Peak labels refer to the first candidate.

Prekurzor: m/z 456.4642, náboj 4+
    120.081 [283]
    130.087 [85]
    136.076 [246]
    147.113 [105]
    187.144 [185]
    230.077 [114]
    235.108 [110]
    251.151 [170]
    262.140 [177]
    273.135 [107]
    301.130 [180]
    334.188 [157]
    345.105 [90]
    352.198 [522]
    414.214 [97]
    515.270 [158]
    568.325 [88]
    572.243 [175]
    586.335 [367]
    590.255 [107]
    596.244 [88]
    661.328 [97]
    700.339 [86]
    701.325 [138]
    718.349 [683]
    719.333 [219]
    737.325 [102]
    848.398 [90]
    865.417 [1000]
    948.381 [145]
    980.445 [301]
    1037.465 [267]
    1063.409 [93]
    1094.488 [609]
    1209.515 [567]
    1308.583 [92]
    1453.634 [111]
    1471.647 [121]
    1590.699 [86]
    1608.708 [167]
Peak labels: 147.113 y1 +K | 262.140 y2 +D | 661.328 y5 +NRE | 718.349 y6 +G | 865.417 y7 +F | 980.445 y8 +D | 1037.465 y9 +G | 1094.488 y10 +G | 1209.515 y11 +D | 1308.583 y12 +V | 1471.647 y13 +Y | 1608.708 y14 +H | 352.198 b3 +TIH | 130.087 y1-NH3 | 700.339 y6-H2O | 701.325 y6-NH3 | 848.398 y7-NH3 | 1453.634 y13-H2O | 1590.699 y14-H2O | 334.188 b3-H2O | 187.144 a2 | 230.077 int(DGG) | 251.151 int(IH) | 273.135 int(HY-CO) | 301.130 int(HY) | 345.105 int(DGGD) | 414.214 int(IHY) | 120.081 imm(F) | 136.076 imm(Y)
Peptide: TIHYVDGGDFGNREDK
Confidence: confident
PTMs: none | Share of listed intensity explained: 81% | Bond coverage: 12 of 15 | Order not fixed by the main ion series: T1-I2, N12-E14

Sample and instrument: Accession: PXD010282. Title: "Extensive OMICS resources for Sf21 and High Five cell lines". The study covers Spodoptera frugiperda and Trichoplusia ni. Recorded for this sample: strain: High Five; material: cells; extract: tryptic peptides, high pH reversed-phase prefractionated; method: MaxQuant Andromeda peak list, HCD FTMS. Proteins were digested with trypsin. Charge deconvolution was applied to those fragments whose charge was readable.